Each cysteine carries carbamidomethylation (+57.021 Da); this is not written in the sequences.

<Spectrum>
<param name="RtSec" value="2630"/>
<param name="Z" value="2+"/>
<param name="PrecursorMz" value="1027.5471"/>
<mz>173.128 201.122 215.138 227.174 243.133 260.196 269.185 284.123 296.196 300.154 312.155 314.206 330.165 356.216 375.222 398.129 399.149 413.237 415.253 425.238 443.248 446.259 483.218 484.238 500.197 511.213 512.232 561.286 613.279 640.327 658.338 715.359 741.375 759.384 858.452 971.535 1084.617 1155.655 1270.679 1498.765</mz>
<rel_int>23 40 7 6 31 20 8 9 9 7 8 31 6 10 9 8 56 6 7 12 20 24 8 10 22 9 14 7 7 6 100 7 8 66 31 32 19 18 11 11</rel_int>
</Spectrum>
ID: SLLELGGNN[Deamidated]AIIVTPDADIK (0.95)
Elemental formula: C90H152N22O32; Monoisotopic mass: 2053.0943 Da; Mass error: -7.1 ppm; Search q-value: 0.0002; Protein match: aldehyde dehydrogenase (NAD(+)) (Fjoh_1225, A5FKL2); Location: 266-285; Residues the ladder does not order: S1-L2, G6-N8, I19-K20
Explained peaks: y2 at 260.20, y3 at 375.22, y4 at 446.26, y5 at 561.29, y6 at 658.34, y7 at 759.38, y8 at 858.45, y9 at 971.54, y10 at 1084.62, y11 at 1155.66, y12 at 1270.68, y15 at 1498.77, b2 at 201.12, b3 at 314.21, b4 at 443.25, y6-H2O at 640.33, y7-H2O at 741.38, b3-H2O at 296.20, b4-H2O at 425.24, a2 at 173.13, a4 at 415.25, int. LE-CO at 215.14, int. LL at 227.17, int. LE at 243.13, int. PDA at 284.12, int. ELG at 300.15, int. LLE at 356.22, int. PDAD at 399.15, int. LELG at 413.24, int. PDADI at 512.23

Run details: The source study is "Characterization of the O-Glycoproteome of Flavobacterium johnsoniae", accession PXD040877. Source organism: Flavobacterium johnsoniae UW101. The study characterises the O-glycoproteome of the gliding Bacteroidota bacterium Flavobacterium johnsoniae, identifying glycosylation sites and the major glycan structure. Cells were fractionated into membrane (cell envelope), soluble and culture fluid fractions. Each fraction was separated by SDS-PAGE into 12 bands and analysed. Sample conditions: strain: UW101; material: soluble fraction; extract: SDS-PAGE gel bands, trypsin digest. Digested with trypsin. Mass spectrometer used: Orbitrap Fusion Lumos.